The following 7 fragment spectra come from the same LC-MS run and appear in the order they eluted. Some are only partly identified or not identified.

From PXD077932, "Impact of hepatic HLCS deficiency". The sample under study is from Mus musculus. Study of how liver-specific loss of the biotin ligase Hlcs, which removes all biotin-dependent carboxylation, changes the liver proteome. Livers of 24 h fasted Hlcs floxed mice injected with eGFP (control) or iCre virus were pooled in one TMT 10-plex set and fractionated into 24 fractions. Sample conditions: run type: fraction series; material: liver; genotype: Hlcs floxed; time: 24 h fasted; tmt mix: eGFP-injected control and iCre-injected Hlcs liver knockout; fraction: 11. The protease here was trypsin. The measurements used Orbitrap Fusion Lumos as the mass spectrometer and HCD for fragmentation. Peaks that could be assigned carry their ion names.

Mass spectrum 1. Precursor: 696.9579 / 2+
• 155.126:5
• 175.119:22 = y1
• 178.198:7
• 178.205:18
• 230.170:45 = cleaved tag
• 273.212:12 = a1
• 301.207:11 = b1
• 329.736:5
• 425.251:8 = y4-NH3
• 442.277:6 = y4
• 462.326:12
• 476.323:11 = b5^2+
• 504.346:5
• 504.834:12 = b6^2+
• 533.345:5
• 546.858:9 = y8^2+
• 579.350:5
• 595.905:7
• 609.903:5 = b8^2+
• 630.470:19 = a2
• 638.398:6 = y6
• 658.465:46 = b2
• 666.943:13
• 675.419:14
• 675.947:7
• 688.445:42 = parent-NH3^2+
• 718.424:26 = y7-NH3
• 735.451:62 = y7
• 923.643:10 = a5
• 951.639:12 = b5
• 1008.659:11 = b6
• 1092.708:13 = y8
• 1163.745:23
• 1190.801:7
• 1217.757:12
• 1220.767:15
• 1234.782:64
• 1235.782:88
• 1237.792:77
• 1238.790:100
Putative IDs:
- [TMT6plex]-AK[TMT6plex]PPVGPLR	0.99
Monoisotopic mass: 1391.9018 Da
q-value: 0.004
Precursor neutral mass: 1391.901 Da

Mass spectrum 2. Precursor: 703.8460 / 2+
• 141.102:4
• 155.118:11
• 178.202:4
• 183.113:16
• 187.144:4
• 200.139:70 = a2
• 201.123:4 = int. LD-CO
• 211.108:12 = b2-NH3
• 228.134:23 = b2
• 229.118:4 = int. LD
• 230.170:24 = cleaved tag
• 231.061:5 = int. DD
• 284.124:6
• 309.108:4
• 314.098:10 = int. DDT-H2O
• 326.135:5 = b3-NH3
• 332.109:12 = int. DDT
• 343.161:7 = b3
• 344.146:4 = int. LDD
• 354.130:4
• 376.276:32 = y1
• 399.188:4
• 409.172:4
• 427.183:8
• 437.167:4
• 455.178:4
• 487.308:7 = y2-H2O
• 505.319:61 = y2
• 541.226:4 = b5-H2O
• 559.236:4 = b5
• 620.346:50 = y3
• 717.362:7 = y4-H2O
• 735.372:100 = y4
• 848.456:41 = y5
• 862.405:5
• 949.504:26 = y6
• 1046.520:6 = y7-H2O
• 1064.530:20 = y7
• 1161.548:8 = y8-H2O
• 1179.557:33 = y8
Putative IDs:
- NLDDTIDDEK[TMT6plex]	0.99
Monoisotopic mass: 1405.6776 Da
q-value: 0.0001
Taxon: Mus musculus
Precursor neutral mass: 1405.677 Da

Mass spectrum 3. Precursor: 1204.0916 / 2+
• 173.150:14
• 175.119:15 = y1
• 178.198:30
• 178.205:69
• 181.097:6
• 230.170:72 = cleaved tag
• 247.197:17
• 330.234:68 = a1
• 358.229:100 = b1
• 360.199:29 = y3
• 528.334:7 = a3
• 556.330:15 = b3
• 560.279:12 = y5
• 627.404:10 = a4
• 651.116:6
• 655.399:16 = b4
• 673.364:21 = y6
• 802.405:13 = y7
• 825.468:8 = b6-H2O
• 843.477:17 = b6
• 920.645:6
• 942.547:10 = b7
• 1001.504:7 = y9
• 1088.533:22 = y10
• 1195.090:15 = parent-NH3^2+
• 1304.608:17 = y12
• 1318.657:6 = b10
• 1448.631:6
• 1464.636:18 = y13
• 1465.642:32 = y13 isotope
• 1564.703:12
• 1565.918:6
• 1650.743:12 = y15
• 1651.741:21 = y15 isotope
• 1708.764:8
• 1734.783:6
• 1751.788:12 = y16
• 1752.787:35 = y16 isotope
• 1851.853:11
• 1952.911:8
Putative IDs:
- [TMT6plex]-QPTVTSVC[Carbamidomethyl]SESAQELAEGQR via the M+1 peak	0.99
Monoisotopic mass: 2405.1696 Da
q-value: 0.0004
Taxon: Mus musculus
Precursor neutral mass: 2406.169 Da (M+1 peak)

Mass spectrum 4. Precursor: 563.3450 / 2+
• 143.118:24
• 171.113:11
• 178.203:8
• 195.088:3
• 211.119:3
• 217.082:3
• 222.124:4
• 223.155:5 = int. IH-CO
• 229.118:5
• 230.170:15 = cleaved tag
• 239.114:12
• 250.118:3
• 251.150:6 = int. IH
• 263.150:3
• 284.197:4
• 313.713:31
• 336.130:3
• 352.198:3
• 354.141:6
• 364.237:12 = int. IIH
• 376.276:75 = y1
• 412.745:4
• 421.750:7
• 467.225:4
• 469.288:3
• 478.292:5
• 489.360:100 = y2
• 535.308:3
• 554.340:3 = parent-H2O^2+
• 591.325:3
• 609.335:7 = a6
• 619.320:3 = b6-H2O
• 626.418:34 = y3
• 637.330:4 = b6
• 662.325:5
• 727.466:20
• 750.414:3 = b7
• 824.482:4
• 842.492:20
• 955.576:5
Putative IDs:
- DGTIIHLK[TMT6plex]	0.40
Precursor neutral mass: 1124.675 Da

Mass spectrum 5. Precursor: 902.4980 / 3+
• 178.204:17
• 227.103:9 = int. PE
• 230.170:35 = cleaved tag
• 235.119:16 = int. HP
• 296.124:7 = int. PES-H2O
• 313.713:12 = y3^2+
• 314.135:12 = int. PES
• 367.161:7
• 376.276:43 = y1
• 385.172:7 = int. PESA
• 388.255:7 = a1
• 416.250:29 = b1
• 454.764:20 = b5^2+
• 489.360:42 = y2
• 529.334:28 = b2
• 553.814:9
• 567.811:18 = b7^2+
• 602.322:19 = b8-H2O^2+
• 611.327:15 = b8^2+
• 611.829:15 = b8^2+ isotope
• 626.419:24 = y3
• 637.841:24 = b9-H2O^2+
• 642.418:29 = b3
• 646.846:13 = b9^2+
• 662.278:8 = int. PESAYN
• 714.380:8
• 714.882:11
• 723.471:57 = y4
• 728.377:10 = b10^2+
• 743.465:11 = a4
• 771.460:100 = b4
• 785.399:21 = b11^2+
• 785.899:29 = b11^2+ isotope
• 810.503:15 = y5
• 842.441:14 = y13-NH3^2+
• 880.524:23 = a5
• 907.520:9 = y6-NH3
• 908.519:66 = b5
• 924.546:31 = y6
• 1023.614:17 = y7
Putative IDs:
- [TMT6plex]-WILEHPESAYNLVNSPHLK[TMT6plex]	0.99
Monoisotopic mass: 2704.4743 Da
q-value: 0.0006
Taxon: Mus musculus
Precursor neutral mass: 2704.472 Da

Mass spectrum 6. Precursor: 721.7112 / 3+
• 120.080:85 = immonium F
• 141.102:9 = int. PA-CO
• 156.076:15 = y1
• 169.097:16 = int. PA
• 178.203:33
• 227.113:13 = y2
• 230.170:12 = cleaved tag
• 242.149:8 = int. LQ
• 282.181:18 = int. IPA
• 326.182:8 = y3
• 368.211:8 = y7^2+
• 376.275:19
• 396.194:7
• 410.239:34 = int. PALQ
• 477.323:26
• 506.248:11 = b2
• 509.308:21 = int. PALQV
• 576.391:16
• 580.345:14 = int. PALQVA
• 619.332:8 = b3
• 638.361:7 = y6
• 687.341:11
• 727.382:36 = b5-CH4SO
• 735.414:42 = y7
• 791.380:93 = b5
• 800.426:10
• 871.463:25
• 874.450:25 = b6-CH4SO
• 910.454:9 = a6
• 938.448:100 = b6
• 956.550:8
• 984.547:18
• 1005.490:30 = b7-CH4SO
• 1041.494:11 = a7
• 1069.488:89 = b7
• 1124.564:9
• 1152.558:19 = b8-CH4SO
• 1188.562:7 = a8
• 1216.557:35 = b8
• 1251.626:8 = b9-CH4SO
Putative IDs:
- [TMT6plex]-EM[Oxidation]LGDFMFVIPALQVAH	0.99
Monoisotopic mass: 2162.1107 Da
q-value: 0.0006
Taxon: Mus musculus
Precursor neutral mass: 2162.112 Da

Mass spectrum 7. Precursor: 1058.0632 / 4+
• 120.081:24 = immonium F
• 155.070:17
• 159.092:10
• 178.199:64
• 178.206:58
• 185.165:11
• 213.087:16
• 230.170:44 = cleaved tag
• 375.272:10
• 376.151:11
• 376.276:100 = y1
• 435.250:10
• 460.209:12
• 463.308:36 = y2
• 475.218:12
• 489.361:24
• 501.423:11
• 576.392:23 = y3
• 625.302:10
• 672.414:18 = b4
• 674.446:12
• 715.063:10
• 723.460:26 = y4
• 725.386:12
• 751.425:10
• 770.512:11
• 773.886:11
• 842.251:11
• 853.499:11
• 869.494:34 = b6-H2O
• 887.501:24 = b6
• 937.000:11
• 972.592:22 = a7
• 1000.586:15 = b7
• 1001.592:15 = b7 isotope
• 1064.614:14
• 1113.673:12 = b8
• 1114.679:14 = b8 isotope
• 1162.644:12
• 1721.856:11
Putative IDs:
- [TMT6plex]-LTEVQSIITATSANTELVLETLSQMDDLEEFLSK[TMT6plex] via the M+2 peak	0.60
Precursor neutral mass: 4228.224 Da (M+2 peak)